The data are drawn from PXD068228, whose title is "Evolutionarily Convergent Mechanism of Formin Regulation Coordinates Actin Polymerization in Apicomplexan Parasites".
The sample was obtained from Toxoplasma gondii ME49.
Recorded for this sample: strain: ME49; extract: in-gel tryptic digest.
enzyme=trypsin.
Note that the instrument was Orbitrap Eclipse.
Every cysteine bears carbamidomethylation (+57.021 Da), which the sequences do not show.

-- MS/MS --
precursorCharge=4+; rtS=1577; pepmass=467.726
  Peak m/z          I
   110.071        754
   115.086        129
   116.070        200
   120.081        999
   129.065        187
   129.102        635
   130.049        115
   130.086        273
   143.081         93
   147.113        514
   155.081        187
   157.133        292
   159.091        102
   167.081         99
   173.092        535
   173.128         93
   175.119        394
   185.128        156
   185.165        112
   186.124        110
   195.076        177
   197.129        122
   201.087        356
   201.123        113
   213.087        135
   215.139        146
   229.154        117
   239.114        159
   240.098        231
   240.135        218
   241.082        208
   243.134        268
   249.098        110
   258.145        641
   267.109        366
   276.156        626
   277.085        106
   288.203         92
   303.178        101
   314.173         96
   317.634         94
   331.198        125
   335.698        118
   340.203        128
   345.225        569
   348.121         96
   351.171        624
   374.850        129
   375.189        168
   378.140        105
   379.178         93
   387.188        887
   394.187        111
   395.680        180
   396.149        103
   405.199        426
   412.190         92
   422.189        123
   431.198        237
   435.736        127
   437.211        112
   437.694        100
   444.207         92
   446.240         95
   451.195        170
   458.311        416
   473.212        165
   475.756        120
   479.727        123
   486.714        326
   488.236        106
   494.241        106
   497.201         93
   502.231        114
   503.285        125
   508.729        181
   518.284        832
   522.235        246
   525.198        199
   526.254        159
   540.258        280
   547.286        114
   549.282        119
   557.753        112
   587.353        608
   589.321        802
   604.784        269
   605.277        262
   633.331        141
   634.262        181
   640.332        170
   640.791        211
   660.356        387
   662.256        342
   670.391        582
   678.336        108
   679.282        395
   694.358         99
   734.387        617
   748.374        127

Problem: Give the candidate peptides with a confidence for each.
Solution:
* HEEEHKAAFEAALEEK - firm, 99%

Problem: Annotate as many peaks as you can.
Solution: 110.071 [immonium H]; 120.081 [immonium F]; 129.102 [y1-H2O]; 130.086 [y1-NH3]; 147.113 [y1]; 239.114 [a2]; 249.098 [b2-H2O]; 258.145 [y2-H2O]; 267.109 [b2]; 276.156 [y2]; 314.173 [int. ALE]; 378.140 [b3-H2O]; 387.188 [y3-H2O]; 395.680 [b6 2+]; 396.149 [b3]; 405.199 [y3]; 422.189 [b7-H2O 2+]; 431.198 [b7 2+]; 497.201 [a4]; 518.284 [y4]; 525.198 [b4]; 589.321 [y5]; 634.262 [a5]; 660.356 [y6]; 662.256 [b5]

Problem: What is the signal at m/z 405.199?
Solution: m/z 405.199 represents y3, namely the last 3 residues (EEK), charge 1+.

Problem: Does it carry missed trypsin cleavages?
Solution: The count is 1, after K6.

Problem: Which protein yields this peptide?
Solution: Eukaryotic initiation factor-3 subunit 10, putative (TGME49_201680, S8GP08), residues 771 to 786.

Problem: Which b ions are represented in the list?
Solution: b2, b3, b4, b5, b6 and b7.